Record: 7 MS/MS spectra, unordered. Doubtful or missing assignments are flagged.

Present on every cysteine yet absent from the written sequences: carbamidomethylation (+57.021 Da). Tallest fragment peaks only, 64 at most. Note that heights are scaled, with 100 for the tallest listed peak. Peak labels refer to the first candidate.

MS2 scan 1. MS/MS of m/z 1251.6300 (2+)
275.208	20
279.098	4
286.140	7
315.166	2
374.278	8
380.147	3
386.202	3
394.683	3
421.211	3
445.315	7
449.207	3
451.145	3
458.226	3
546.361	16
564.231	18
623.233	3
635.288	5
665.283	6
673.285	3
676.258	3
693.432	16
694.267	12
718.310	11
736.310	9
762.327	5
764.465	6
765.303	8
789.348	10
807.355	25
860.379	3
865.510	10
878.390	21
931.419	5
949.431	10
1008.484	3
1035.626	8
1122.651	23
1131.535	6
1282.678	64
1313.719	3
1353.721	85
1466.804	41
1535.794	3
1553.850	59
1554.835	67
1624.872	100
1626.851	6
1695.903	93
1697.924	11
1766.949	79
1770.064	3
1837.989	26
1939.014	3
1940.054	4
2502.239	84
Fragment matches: 275.208: y2, 374.278: y3, 445.315: y4, 546.361: y5, 693.432: y6, 764.465: y7, 865.510: y8, 1035.626: y10, 1122.651: y11, 1282.678: y12, 1353.721: y13, 1466.804: y14, 1553.850: y15, 1624.872: y16, 1695.903: y17, 1766.949: y18, 1837.989: y19, 1939.014: y20, 286.140: b3, 449.207: b4, 564.231: b5, 665.283: b6, 736.310: b7, 807.355: b8, 878.390: b9, 949.431: b10, 718.310: b7-H2O, 789.348: b8-H2O, 860.379: b9-H2O, 931.419: b10-H2O, 1131.535: b12-H2O, 421.211: a4, 279.098: int(DY), 315.166: int(TAAA), 380.147: int(YDT), 451.145: int(GDYD)
Likeliest peptide: LGDYDTAAAASLACSGLTAFTAVKK
Est. probability: 99%
Alternative assignments: n/a

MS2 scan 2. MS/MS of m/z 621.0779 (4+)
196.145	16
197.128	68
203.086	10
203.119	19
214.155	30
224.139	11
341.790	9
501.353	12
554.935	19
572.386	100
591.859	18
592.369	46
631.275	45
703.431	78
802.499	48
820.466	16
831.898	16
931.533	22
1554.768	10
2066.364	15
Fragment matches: 501.353: y4, 572.386: y5, 703.431: y6, 802.499: y7, 931.533: y8, 224.139: b2-H2O, 631.275: b5-H2O, 831.898: b14-NH3++, 214.155: a2, 203.086: int(MA)
Likeliest peptide: QIEYDIKHGVTHEEVMAVVRK
Est. probability: 90%
Alternative assignments: n/a

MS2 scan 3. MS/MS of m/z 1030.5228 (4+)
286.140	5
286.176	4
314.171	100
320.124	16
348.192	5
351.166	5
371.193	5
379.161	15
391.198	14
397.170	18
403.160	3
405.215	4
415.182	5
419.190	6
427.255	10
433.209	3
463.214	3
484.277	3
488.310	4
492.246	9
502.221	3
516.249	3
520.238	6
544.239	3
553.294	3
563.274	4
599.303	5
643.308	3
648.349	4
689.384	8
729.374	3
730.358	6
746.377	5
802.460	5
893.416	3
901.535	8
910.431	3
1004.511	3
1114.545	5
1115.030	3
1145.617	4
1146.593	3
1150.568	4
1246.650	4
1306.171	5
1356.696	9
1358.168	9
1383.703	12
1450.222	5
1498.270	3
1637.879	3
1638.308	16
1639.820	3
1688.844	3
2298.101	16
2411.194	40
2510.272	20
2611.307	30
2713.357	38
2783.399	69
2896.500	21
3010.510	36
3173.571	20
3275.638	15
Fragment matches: 488.310: y4, 689.384: y6, 802.460: y7, 901.535: y8, 1145.617: y10, 1246.650: y11, 1383.703: y12, 2298.101: y20, 2411.194: y21, 2510.272: y22, 2611.307: y23, 1306.171: y23++, 1356.696: y24++, 2783.399: y25, 2896.500: y26, 3010.510: y27, 3173.571: y28, 314.171: b3, 427.255: b4, 484.277: b5, 599.303: b6, 746.377: b7, 286.176: a3, 286.140: int(LGD), 320.124: int(GDF), 348.192: int(FVT), 379.161: int(TYN), 391.198: int(YNL), 415.182: int(ELGD), 419.190: int(GDFV), 433.209: int(LGDF), 492.246: int(TYNL)
Likeliest peptide: ALELGDFVTYNLATTVLADEVKDEQHTEDVLNSLEVK
Est. probability: 99%
Alternative assignments: n/a

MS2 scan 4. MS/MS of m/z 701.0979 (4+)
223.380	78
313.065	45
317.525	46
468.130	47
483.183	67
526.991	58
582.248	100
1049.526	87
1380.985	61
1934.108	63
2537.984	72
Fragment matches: 1049.526: y10, 483.183: b4, 582.248: b5
Likeliest peptide: TEHDVPAKEAINQTFAGTGSSVKEER
Est. probability: 60%
Alternative assignments: n/a

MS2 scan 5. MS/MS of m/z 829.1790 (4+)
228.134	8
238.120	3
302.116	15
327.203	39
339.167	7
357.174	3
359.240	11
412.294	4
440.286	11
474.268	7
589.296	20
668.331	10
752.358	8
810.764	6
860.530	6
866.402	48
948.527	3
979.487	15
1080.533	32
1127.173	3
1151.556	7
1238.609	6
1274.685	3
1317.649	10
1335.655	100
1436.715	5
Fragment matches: 359.240: y3, 474.268: y4, 589.296: y5, 752.358: y6, 866.402: y7, 979.487: y8, 1080.533: y9, 1151.556: y10, 1238.609: y11, 1335.655: y12, 668.331: y12++, 1436.715: y13, 327.203: b3, 440.286: b4, 860.530: b8, 1317.649: y12-H2O, 412.294: a4, 228.134: int(LN), 357.174: int(TPSA)
Likeliest peptide: VLNLVLAHPSVGSVVTMCTPSATLNYDDLAR
Est. probability: 90%
Alternative assignments: n/a

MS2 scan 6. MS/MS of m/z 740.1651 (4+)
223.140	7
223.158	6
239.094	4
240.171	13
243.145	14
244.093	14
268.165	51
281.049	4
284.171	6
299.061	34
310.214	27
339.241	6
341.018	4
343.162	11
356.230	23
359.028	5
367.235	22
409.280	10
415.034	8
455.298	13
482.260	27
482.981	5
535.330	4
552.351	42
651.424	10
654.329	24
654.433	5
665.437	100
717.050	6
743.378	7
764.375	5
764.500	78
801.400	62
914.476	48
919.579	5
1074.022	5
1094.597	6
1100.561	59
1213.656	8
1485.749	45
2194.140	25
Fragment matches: 284.171: y2, 654.329: y5, 801.400: y6, 914.476: y7, 1100.561: y8, 1213.656: y9, 1485.749: y12, 743.378: y12++, 2194.140: y20, 243.145: b2, 356.230: b3, 552.351: b5, 665.437: b6, 764.500: b7, 535.330: b5-NH3, 268.165: b5-NH3++, 244.093: int(DGA), 310.214: int(IPV), 339.241: int(KIP), 343.162: int(VDGA), 367.235: int(IVPG), 409.280: int(PVIV), 482.260: int(PGIVD)
Likeliest peptide: NKIPVIVPGIVDGAVGSQIWLFNQQHK
Est. probability: 90%
Alternative assignments: n/a

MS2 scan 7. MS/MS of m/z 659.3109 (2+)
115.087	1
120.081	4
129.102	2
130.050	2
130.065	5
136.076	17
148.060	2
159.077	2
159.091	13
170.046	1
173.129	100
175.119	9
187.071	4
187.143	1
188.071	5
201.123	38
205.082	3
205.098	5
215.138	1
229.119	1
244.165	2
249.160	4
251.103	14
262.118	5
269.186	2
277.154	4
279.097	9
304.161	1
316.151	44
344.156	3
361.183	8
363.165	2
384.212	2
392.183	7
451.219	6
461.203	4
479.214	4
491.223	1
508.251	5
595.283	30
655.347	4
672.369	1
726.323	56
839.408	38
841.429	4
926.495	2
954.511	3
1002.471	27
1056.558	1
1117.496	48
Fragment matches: 175.119: y1, 304.161: y2, 361.183: y3, 508.251: y4, 595.283: y5, 726.323: y6, 839.408: y7, 1002.471: y8, 1117.496: y9, 201.123: b2, 316.151: b3, 479.214: b4, 344.156: y3-NH3, 491.223: y4-NH3, 461.203: b4-H2O, 173.129: a2, 451.219: a4, 159.077: int(GE-CO), 187.071: int(GE), 205.098: int(FG), 229.119: int(LD), 249.160: int(YL-CO), 251.103: int(DY-CO), 277.154: int(YL), 279.097: int(DY), 392.183: int(LDY), 120.081: F immonium, 136.076: Y immonium
Likeliest peptide: SLDYLMSFGER
Est. probability: 99%
Alternative assignments: n/a

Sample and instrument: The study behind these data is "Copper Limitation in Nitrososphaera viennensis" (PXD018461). The sample analysed here came from Nitrososphaera viennensis EN76. The enzyme used for digestion was trypsin. The data come from Q Exactive Plus. Note that fragments of known charge are reported as if singly charged.